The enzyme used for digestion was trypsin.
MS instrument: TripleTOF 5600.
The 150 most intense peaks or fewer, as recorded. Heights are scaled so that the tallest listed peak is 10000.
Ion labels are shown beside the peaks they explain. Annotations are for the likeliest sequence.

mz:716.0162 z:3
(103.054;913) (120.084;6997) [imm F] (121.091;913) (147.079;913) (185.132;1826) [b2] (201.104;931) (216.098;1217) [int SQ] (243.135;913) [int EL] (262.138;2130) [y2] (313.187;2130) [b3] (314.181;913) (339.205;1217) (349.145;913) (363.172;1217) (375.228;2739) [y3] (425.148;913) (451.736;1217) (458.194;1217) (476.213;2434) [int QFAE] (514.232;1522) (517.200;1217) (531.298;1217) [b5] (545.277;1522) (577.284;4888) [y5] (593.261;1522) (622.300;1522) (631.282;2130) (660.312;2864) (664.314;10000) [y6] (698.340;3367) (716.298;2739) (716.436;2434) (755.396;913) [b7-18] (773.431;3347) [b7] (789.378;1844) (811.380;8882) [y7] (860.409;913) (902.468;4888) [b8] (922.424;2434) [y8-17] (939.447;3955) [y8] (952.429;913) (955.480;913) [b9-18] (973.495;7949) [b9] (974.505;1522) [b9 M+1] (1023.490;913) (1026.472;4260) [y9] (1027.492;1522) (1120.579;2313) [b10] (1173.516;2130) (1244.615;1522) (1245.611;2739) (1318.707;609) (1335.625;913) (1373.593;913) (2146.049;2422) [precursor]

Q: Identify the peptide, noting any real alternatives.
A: LAQFAELEAFSQFSSDLDK (confidence 99%)

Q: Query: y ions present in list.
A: y2, y3, y5, y6, y7, y8 and y9.

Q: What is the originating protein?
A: ATP synthase subunit alpha, chloroplastic (atpA, P56757), residues 387 to 405.